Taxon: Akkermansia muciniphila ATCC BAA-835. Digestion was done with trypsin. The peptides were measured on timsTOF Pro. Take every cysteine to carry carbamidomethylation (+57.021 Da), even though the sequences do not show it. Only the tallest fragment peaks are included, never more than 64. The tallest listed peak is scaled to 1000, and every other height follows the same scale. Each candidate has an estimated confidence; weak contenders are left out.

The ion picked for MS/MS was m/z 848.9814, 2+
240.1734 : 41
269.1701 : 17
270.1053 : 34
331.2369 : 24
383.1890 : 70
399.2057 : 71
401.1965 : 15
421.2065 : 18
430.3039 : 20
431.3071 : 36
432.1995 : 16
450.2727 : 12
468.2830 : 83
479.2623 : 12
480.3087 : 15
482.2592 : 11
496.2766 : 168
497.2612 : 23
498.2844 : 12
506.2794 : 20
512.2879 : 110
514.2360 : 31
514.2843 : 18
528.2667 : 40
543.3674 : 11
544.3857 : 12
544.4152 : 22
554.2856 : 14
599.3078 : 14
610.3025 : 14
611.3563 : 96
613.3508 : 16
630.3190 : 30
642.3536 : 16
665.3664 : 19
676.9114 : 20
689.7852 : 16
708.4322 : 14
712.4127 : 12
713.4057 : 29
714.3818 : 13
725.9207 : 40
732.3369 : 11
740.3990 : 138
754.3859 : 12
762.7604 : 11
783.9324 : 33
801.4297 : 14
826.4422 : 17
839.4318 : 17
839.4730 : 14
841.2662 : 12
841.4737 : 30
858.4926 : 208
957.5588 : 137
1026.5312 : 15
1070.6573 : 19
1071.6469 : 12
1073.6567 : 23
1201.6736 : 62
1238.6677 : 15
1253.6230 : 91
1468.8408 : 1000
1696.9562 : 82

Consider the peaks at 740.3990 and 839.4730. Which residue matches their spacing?
Taking the difference yields 99.0740, in agreement with valine (V), residue mass 99.0684.

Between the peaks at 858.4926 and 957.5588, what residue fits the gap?
The two peaks differ by 99.0662; this matches valine (V), residue mass 99.0684.

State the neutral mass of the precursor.
With 1.00728 as the proton mass, (m/z − 1.00728) × 2 = 1695.948 Da.

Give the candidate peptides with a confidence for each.
IDPGIMIVGEELVLAK (very strong, 99%)

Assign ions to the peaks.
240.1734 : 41 [?]
269.1701 : 17 [?]
270.1053 : 34 [?]
331.2369 : 24 [y_3]
383.1890 : 70 [b_4]
399.2057 : 71 [internal PGIM]
401.1965 : 15 [?]
421.2065 : 18 [?]
430.3039 : 20 [y_4]
431.3071 : 36 [?]
432.1995 : 16 [?]
450.2727 : 12 [?]
468.2830 : 83 [a_5]
479.2623 : 12 [?]
480.3087 : 15 [?]
482.2592 : 11 [?]
496.2766 : 168 [b_5]
497.2612 : 23 [?]
498.2844 : 12 [?]
506.2794 : 20 [?]
512.2879 : 110 [internal PGIMI]
514.2360 : 31 [?]
514.2843 : 18 [?]
528.2667 : 40 [?]
543.3674 : 11 [?]
544.3857 : 12 [?]
544.4152 : 22 [?]
554.2856 : 14 [?]
599.3078 : 14 [?]
610.3025 : 14 [?]
611.3563 : 96 [internal PGIMIV]
613.3508 : 16 [?]
630.3190 : 30 [?]
642.3536 : 16 [?]
665.3664 : 19 [?]
676.9114 : 20 [?]
689.7852 : 16 [?]
708.4322 : 14 [?]
712.4127 : 12 [?]
713.4057 : 29 [?]
714.3818 : 13 [?]
725.9207 : 40 [y_14-H2O^2]
732.3369 : 11 [?]
740.3990 : 138 [b_7]
754.3859 : 12 [?]
762.7604 : 11 [?]
783.9324 : 33 [y_15-NH3^2]
801.4297 : 14 [?]
826.4422 : 17 [?]
839.4318 : 17 [?]
839.4730 : 14 [b_8]
841.2662 : 12 [?]
841.4737 : 30 [y_8-NH3]
858.4926 : 208 [y_8]
957.5588 : 137 [y_9]
1026.5312 : 15 [?]
1070.6573 : 19 [y_10]
1071.6469 : 12 [?]
1073.6567 : 23 [?]
1201.6736 : 62 [y_11]
1238.6677 : 15 [?]
1253.6230 : 91 [?]
1468.8408 : 1000 [y_14]
1696.9562 : 82 [parent]

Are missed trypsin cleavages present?
None present.

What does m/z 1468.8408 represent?
Peak at m/z 1468.8408, assigned y_14: the last 14 residues (PGIMIVGEELVLAK), charge 1+.